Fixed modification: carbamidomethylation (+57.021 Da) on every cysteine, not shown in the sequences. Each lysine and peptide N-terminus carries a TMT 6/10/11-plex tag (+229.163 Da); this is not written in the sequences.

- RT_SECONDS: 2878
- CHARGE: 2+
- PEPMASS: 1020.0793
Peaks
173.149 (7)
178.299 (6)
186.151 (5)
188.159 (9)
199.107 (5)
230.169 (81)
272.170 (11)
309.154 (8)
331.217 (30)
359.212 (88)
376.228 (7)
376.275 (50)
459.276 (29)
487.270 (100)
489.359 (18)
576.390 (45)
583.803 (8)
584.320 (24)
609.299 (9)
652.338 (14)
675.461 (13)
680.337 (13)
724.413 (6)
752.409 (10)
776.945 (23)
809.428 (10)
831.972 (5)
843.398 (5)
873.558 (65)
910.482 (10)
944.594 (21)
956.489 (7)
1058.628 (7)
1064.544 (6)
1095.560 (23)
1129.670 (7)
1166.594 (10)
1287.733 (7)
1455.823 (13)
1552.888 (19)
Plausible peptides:
  EQPPAGTANAPTVSIK - secure, 99%
Modifications: only the fixed ones | Calculated mass: 2038.1464 Da | Precursor mass error: -1.2 ppm | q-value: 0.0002 | Protein's organism: Mus musculus | Precursor neutral mass: 2038.144 Da | Residues the ladder does not order: P4-A5, P11-T12
Ion assignments:
m/z 199.107: int(PT)
m/z 230.169: whole tag
m/z 331.217: a1
m/z 359.212: b1
m/z 376.275: y1
m/z 459.276: a2
m/z 487.270: b2
m/z 489.359: y2
m/z 576.390: y3
m/z 584.320: b3
m/z 675.461: y4
m/z 724.413: a5
m/z 752.409: b5
m/z 776.945: y14^2
m/z 809.428: b6
m/z 831.972: y15-H2O^2
m/z 873.558: y6
m/z 910.482: b7
m/z 944.594: y7
m/z 1058.628: y8
m/z 1095.560: b9
m/z 1129.670: y9
m/z 1166.594: b10
m/z 1287.733: y11
m/z 1455.823: y13
m/z 1552.888: y14

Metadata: The study's record names Homo sapiens and Mus musculus. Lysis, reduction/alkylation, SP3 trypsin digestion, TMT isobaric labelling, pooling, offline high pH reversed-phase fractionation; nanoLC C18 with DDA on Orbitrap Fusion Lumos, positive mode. Recorded for this sample: method: TMT isobaric labelling, high pH reversed-phase fractionation, nanoLC-MS/MS DDA; fraction: fraction 10. The peptides come from proteins digested with trypsin. Peptides were fragmented with HCD.